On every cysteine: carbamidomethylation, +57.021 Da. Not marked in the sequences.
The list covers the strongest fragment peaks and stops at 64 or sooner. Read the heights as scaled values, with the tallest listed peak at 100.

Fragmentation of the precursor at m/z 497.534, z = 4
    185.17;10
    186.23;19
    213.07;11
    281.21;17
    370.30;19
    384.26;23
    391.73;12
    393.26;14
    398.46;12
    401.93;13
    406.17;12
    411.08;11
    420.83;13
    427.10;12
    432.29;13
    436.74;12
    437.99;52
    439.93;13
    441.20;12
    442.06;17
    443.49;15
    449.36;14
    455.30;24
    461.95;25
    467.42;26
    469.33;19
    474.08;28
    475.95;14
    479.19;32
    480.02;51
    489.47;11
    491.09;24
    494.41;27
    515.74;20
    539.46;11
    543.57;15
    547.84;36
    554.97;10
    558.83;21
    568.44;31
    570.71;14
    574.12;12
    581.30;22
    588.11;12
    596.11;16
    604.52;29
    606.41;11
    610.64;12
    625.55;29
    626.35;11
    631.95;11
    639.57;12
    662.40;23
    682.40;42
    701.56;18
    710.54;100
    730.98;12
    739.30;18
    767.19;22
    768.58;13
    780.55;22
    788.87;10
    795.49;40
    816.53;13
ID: AVGKVIPDLNGKLTGMAFR
Probability correct: 0.99
PTMs: none
Share of listed intensity explained: 33%
From protein: Glyceraldehyde-3-phosphate dehydrogenase (GAPDH, A0A6J0UNX2)
Protein positions: 214-232
Residues the ladder does not order: A1-K4, P7-D8, G11-K12, G15-M16, A17-R19
Annotated peaks: y3 at 393.26, y7²⁺ or b12³⁺ at 398.46, b5 at 455.30, y9²⁺ at 491.09, y10²⁺ at 547.84, b6 at 568.44, y5 at 581.30, y11²⁺ at 604.52, y6 at 682.40, y13²⁺ at 710.54, y14²⁺ at 767.19, b8 at 780.55, y7 at 795.49, y15²⁺ at 816.53

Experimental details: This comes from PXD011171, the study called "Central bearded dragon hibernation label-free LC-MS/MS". Sample origin: Pogona vitticeps. The peptides result from digestion with trypsin. Recorded on Orbitrap Fusion Lumos. Fragments were measured at unit resolution, so match them within 0.5 m/z.